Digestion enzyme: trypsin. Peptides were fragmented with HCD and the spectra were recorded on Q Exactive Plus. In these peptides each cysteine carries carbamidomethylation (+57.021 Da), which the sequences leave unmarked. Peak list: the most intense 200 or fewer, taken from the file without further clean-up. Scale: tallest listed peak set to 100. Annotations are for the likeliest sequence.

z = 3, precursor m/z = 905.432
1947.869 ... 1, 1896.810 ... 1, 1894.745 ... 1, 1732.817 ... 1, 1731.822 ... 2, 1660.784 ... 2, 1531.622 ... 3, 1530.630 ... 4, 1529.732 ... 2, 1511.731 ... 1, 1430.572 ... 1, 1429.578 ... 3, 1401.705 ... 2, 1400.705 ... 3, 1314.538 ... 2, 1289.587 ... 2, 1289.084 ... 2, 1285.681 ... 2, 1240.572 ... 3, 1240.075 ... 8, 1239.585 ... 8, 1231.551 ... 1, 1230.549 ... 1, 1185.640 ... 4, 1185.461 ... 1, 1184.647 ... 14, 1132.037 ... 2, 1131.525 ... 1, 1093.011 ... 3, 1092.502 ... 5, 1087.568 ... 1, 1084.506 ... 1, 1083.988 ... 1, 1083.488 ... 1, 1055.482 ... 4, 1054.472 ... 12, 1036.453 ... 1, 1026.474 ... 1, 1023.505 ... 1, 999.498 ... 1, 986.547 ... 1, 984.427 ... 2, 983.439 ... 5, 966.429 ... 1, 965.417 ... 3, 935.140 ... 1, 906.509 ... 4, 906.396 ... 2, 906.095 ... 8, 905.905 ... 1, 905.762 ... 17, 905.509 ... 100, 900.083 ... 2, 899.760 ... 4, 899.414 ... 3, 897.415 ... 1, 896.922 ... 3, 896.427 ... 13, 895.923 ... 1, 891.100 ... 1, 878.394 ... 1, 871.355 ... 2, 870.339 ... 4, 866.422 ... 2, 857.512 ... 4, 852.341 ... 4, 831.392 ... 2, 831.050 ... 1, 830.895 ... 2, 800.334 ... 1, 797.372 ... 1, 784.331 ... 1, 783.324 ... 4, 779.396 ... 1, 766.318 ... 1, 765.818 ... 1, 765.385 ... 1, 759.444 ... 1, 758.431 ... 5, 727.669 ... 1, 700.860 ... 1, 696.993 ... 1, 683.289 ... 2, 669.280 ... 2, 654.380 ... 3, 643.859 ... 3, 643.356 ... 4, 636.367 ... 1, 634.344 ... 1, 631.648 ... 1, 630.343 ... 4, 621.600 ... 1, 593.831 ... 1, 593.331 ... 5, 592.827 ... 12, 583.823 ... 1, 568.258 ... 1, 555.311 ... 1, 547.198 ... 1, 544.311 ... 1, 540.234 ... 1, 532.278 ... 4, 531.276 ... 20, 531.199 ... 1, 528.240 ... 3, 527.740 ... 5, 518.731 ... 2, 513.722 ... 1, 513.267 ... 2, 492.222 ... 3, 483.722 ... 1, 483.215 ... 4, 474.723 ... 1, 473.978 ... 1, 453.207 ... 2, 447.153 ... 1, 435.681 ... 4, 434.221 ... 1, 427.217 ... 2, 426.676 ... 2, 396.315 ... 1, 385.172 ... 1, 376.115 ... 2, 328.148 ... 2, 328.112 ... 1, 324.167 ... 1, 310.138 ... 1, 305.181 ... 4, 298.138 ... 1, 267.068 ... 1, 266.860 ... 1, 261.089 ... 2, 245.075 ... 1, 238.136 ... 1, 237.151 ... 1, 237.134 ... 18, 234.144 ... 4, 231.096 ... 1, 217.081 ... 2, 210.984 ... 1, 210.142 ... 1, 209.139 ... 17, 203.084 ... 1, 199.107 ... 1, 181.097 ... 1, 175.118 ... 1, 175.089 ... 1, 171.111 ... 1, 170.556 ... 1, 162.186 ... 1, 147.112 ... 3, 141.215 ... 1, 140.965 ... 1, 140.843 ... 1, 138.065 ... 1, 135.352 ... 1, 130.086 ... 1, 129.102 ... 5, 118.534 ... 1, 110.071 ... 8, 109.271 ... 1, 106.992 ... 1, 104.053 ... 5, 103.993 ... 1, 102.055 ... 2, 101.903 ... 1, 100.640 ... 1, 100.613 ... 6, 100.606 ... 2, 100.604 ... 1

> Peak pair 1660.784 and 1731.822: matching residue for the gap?
The gap comes to 71.038. The residue that fits is alanine (A), residue mass 71.037.

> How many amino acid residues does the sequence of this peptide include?
Number of residues: 25.

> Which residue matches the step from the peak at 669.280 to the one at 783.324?
A residue mass of 114.043, that of asparagine (N), matches the observed gap of 114.044.

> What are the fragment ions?
102.06: imm. E; 104.05: imm. M; 110.07: imm. H; 129.10: y1-H2O; 130.09: y1-NH3; 147.11: y1; 171.11: internal TP-CO; 175.09: internal AM-CO; 181.10: internal TP-H2O; 199.11: internal TP; 203.08: internal AM; 209.14: a2; 210.14: a2 isotope; 217.08: internal SE; 231.10: internal TE; 234.14: y2; 237.13: b2; 238.14: b2 isotope; 245.08: internal ED; 261.09: internal ME; 298.14: internal PEA; 305.18: y3; 310.14: internal PTE-H2O; 324.17: b3; 328.15: internal PTE; 376.12: internal MED; 385.17: internal PEAS; 426.68: b8-H2O++; 427.22: internal PTEV; 434.22: y4; 435.68: b8++; 447.15: internal AMED; 453.21: b4; 483.22: b9-H2O++; 492.22: b9++; 513.27: y5-H2O; 518.73: b10-H2O++; 527.74: b10++; 528.24: b10++ isotope; 531.28: y5; 532.28: y5 isotope; 540.23: b5; 555.31: internal PTEVK; 583.82: y11-H2O++; 592.83: y11++; 593.33: y11++ isotope; 593.83: y11++ 2nd isotope; 630.34: y6; 634.34: y12-H2O++; 643.36: y12++; 643.86: y12++ isotope; 654.38: internal PTEVKV; 669.28: b6; 700.86: y13++; 758.43: y7; 765.39: y14++; 765.82: b14++; 766.32: b14++ isotope; 783.32: b7; 784.33: b7 isotope; 830.90: y15++; 831.39: y15++ isotope; 852.34: b8-H2O; 857.51: y8; 866.42: y16++; 899.41: p-H2O+++; 899.76: p-NH3+++; 965.42: b9-H2O; 983.44: b9; 986.55: y9; 1023.51: y19++; 1026.47: a10; 1036.45: b10-H2O; 1054.47: b10; 1055.48: b10 isotope; 1083.49: b20-H2O++; 1083.99: b20-H2O++ isotope; 1092.50: b20++; 1093.01: b20++ isotope; 1131.53: y21++; 1184.65: y11; 1239.59: y23++; 1285.68: y12; 1400.71: y13; 1401.71: y13 isotope; 1429.58: b13; 1430.57: b13 isotope; 1530.63: b14; 1531.62: b14 isotope; 1660.78: y15; 1731.82: y16; 1732.82: y16 isotope

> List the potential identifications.
* HVSESENSLAMEDTPTEVKVPEASK (99%)

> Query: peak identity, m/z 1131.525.
m/z 1131.525 is identified as y21++, representing the last 21 residues (SENSLAMEDTPTEVKVPEASK), charge 2+.

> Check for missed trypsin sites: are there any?
The missed-cleavage count is 1, with no cut after K19.

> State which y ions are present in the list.
y1, y2, y3, y4, y5, y6, y7, y8, y9, y11, y12, y13, y14, y15, y16, y19, y21 and y23.